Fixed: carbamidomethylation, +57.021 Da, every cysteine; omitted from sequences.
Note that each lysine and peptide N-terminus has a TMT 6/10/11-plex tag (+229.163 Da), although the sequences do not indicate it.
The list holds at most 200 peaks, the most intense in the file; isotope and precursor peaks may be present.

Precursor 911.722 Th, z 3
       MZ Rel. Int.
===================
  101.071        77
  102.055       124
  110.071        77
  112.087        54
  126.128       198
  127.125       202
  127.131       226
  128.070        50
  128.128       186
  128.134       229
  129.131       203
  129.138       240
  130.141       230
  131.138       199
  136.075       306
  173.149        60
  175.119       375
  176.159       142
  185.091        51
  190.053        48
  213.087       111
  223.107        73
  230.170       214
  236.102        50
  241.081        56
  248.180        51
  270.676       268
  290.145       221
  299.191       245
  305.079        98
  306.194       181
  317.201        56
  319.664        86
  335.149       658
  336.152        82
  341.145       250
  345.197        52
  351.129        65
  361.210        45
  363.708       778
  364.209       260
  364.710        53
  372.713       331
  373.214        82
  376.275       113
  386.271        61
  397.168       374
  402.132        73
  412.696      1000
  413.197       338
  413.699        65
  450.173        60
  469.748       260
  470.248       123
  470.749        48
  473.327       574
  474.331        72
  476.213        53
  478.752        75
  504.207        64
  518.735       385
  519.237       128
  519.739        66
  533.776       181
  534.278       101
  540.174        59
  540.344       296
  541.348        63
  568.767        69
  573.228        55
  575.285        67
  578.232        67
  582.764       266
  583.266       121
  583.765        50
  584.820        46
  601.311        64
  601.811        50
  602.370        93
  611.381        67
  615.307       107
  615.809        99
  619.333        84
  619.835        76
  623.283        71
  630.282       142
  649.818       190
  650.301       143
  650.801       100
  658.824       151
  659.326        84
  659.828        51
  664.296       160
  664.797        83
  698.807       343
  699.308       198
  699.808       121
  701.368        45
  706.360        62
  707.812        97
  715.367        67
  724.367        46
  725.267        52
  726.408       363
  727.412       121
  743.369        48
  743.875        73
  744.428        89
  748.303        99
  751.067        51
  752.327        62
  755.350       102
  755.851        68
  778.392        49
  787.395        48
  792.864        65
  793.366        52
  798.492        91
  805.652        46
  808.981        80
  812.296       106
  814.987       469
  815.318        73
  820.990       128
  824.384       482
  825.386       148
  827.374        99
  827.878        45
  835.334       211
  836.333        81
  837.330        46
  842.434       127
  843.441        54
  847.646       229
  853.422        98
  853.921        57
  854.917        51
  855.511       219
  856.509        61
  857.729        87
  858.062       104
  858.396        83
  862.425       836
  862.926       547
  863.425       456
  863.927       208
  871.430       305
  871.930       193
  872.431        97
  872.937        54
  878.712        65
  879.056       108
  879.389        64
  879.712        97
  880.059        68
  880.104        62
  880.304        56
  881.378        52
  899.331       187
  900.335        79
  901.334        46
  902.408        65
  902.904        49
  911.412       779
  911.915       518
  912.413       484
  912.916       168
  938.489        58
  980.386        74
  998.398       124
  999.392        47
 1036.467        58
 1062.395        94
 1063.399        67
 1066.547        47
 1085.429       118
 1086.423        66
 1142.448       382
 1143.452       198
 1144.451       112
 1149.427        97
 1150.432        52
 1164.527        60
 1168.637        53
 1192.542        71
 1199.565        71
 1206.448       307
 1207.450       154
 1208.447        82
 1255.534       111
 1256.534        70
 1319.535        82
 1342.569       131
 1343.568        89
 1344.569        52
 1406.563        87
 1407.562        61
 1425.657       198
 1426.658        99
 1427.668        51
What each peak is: y1 +R (175.119); y2 +C (335.149); y3 +D (450.173); y4 +Q (578.232); y5 +M(ox) (725.267); y6 +S (812.296); y7 +S (899.331); y8 +Y (1062.395); y9 +S (1149.427); y10 +G (1206.448); y11 +L (1319.535); y12 +S (1406.563); b1 +R (386.271); b3^2 +AT(ph) (319.664); b5 +AD (824.384); b5^2 (412.696); b7 +PD (1036.467); b7^2 (518.735); b8 +Q (1164.527); b8^2 (582.764); b9^2 +Y (664.296); b10^2 +S (707.812); b12^2 +LG (792.864); y6-CH4SO (748.303); y7-CH4SO (835.334); y8-CH4SO (998.398); y9-CH4SO (1085.429); y10-CH4SO (1142.448); y11-CH4SO (1255.534); y12-CH4SO (1342.569); b3-H3PO4 (540.344); b3-H3PO4^2 (270.676); b4-H3PO4 (611.381); b4-H3PO4^2 (306.194); b5-H3PO4 (726.408); b5-H3PO4^2 (363.708); b7-H3PO4 (938.489); b7-H3PO4^2 (469.748); b8-H3PO4 (1066.547); b8-H3PO4^2 (533.776); b9-H3PO4^2 (615.307); b10-H3PO4^2 (658.824); b10-H2O^2 (698.807); b11-H3PO4^2 (715.367); b11-H2O^2 (755.350); b12-H3PO4^2 (743.875); b13-H3PO4^2 (787.395); b13-H2O^2 (827.374); DP-CO internal (185.091); DP internal (213.087); PDQ internal (341.145); PDQY internal (504.207); Imm-Q (101.071); Imm-R-NH3 (112.087); Imm-Y (136.075); intact tag (230.170); reporter ion (126.128); reporter ion (127.125); reporter ion (127.131); reporter ion (128.128); reporter ion (128.134); reporter ion (129.131); reporter ion (129.138); reporter ion (130.141); reporter ion (131.138); y2 isotope (336.152); b5-H3PO4^2 isotope (364.209); b5-H3PO4^2 2nd isotope (364.710); b5^2 isotope (413.197); b5^2 2nd isotope (413.699); b7-H3PO4^2 isotope (470.248); b7-H3PO4^2 2nd isotope (470.749); b7^2 isotope (519.237); b7^2 2nd isotope (519.739); b8-H3PO4^2 isotope (534.278); b3-H3PO4 isotope (541.348); b8^2 isotope (583.266); b8^2 2nd isotope (583.765); b9-H3PO4^2 isotope (615.809); b10-H3PO4^2 isotope (659.326); b10-H3PO4^2 2nd isotope (659.828); b9^2 isotope (664.797); b10-H2O^2 isotope (699.308); b10-H2O^2 2nd isotope (699.808); b5-H3PO4 isotope (727.412); b11-H2O^2 isotope (755.851); b12^2 isotope (793.366); b5 isotope (825.386); b13-H2O^2 isotope (827.878); y7-CH4SO isotope (836.333); y7-CH4SO 2nd isotope (837.330); y7 isotope (900.335); y7 2nd isotope (901.334); y8 isotope (1063.399); y10-CH4SO isotope (1143.452); y10-CH4SO 2nd isotope (1144.451); y9 isotope (1150.432); y10 isotope (1207.450); y10 2nd isotope (1208.447); y11-CH4SO isotope (1256.534); y12-CH4SO isotope (1343.568); y12-CH4SO 2nd isotope (1344.569); y12 isotope (1407.562)
Ranking: {"RAT(ph)ADPDQYSLGSYSSM(ox)QDCR": "almost certain, 99%"}
Formula: C105[13C]4H171N31[15N]O44PS2
Monoisotopic mass: 2732.1411 Da
Bond coverage: 17 of 20
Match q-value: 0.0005
Protein: Rap guanine nucleotide exchange factor 2 (rapgef2b, A0A8M6Z2S8)
Organism: Danio rerio
Measured neutral mass: 2732.144 Da
Order not shown by the fragments: A2-T3, A4-D5, P6-D7

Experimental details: The sample derives from Danio rerio. Recorded for this sample: material: liver; extract: IMAC phosphopeptide enrichment; tmt mix: wild type and elovl6 knockout livers. Digestion: trypsin. The mass spectrometer used was Q Exactive Plus, with HCD as the fragmentation method.